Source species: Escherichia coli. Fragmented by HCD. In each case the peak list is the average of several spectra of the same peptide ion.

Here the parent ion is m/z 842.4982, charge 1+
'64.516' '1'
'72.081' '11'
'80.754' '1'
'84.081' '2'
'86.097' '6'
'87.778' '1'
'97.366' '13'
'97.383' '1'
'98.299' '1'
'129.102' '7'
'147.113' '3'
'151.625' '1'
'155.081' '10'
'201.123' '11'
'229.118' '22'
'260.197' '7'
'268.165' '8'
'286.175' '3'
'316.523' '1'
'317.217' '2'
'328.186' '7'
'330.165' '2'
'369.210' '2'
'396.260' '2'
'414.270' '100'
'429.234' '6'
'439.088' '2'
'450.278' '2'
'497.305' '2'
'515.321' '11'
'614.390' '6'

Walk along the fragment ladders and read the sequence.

Precursor m/z 842.4982, charge 1+, neutral mass 841.491 Da.

The y ladder begins at 19.018 (water plus a proton) and is read from the C-terminus:
y1 147.113: +128.095 = K
y2 260.197: +113.084 = L/I
y3 317.217: +57.020 = G
y4 414.270: +97.053 = P
y5 515.321: +101.051 = T
y6 614.390: +99.069 = V
MH+ minus the last y ion: 228.11 = a mass that would fit D + L/I, or E + V, or M + P

From the N-terminus, the b series, with one proton (1.007) as its origin:
b2 229.118: +228.111 = a mass that would fit D + L/I, or E + V, or M + P
b3 328.186: +99.068 = V
b4 429.234: +101.048 = T

Partial sequence: <228.111>VTPGLK. Mass does not tell L from I, so L stands for either.

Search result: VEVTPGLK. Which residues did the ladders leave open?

228.111 = VE (calculated 228.111)
Calculated mass 841.491 Da; observed 841.491 Da.

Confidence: 99%
Assigned peaks:
- 414.270: y4
- 229.118: b2
- 72.081: V immonium
- 515.321: y5
- 201.123: a2
- 155.081: internal PG
- 268.165: internal PGL
- 129.102: y1-18
- 328.186: b3
- 260.197: y2
- 614.390: y6
- 86.097: L/I immonium
- 429.234: b4
- 147.113: y1
- 330.165: internal EVT
- 84.081: K-17 immonium
- 317.217: y3
- 396.260: y4-18
- 497.305: y5-18
- 369.210: internal TPGL